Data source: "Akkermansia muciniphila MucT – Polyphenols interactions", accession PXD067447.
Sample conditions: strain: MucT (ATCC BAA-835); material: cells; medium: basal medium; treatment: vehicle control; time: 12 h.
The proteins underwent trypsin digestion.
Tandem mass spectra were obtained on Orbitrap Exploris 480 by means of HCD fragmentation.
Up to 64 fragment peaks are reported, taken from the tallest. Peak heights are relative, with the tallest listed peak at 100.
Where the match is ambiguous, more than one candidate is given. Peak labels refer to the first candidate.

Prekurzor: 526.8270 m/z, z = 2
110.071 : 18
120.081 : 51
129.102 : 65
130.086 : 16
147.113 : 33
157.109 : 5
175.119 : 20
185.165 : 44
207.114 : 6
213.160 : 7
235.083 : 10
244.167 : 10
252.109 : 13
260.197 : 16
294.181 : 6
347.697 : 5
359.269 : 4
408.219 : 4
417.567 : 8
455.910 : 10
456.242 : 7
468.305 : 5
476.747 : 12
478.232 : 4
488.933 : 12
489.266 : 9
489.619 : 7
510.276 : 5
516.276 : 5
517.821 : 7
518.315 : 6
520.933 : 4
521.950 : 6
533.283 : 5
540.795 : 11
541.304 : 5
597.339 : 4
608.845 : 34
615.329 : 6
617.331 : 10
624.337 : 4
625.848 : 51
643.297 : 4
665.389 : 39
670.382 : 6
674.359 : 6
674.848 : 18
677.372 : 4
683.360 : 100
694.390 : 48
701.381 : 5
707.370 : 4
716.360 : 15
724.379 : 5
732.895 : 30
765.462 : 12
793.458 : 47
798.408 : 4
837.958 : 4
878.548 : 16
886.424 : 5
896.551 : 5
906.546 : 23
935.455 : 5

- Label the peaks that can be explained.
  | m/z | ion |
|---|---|
| 129.10 | y1-H2O |
| 694.39 | b6 |
| 793.46 | b7 |
| 147.11 | y1 |
| 906.55 | b8 |
| 130.09 | y1-NH3 |
| 260.20 | y2 |
| 878.55 | y8-H2O |
| 765.46 | a7 |
| 517.82 | prec-H2O++ |
| 518.32 | prec-NH3++ |
| 896.55 | y8 |
| 347.70 | b6++ |
| 359.27 | y3 |
| 677.37 | b6-NH3 |

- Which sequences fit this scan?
  RPLTPEVLK, 0.99

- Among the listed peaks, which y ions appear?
  y1, y2, y3 and y8.

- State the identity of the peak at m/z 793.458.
  Assignment for m/z 793.458: b7, i.e. the first 7 residues (RPLTPEV), charge 1+.